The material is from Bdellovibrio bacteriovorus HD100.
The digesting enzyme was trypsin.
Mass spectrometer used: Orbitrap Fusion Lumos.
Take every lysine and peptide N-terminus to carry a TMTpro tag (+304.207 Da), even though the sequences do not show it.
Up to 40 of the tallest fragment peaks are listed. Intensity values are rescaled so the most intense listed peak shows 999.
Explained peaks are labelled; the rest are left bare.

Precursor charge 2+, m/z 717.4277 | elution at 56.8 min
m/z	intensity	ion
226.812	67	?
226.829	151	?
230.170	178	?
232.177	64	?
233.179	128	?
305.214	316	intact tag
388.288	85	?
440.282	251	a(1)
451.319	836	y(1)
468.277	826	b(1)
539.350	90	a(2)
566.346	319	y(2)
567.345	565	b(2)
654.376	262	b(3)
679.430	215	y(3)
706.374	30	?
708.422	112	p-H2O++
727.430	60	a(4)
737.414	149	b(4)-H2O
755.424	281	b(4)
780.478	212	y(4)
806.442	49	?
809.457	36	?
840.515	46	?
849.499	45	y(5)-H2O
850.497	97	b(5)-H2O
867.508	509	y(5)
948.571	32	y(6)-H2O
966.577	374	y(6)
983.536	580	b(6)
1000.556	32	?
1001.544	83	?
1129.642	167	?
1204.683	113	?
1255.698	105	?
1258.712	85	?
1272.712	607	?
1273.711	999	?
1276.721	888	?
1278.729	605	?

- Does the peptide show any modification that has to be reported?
  No modification to report.

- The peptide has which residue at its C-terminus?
  It is lysine (K).

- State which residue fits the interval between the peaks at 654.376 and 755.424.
  They sit 101.048 apart, and that matches threonine (T) (residue mass 101.048).

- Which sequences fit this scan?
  {"YVSTLDK": "99%"}

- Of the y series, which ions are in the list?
  y1, y2, y3, y4, y5 and y6.